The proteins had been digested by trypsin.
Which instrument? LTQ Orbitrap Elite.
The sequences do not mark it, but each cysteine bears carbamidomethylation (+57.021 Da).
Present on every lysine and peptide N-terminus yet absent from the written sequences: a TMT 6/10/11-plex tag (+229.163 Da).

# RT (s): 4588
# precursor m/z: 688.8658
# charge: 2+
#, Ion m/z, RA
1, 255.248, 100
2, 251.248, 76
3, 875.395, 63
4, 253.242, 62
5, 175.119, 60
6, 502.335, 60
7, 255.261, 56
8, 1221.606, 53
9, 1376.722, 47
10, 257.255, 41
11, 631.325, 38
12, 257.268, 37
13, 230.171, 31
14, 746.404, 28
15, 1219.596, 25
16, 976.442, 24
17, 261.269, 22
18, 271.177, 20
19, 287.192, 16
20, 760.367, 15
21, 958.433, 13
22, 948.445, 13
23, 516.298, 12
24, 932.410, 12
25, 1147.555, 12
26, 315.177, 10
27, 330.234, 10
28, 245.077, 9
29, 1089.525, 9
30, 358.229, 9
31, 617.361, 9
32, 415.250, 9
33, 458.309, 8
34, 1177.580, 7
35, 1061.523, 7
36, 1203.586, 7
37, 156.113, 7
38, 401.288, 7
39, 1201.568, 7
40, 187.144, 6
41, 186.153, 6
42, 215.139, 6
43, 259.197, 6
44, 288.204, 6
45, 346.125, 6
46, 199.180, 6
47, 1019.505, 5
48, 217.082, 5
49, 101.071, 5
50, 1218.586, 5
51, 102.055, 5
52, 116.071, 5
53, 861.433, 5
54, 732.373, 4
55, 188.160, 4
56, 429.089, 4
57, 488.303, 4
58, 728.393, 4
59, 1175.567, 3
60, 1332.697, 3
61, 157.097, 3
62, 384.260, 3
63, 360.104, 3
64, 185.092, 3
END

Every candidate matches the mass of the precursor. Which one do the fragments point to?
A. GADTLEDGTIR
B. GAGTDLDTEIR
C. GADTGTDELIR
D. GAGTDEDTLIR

D; GAGTDEDTLIR.

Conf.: firm
Assigned peaks:
875.395	b7
175.119	y1
502.335	y4
1376.722	prec
631.325	b5
230.171	intact tag
746.404	y6
976.442	b8
271.177	y2-NH3
287.192	b1
760.367	b6
958.433	b8-H2O
948.445	a8
516.298	b4
330.234	a2
1089.525	b9
358.229	b2
617.361	y5
415.250	b3
401.288	y3
259.197	a1
288.204	y2
346.125	internal TDE
1019.505	y9
102.055	imm. E
861.433	y7
732.373	a6
488.303	a4
728.393	y6-H2O
384.260	y3-NH3
360.104	internal DED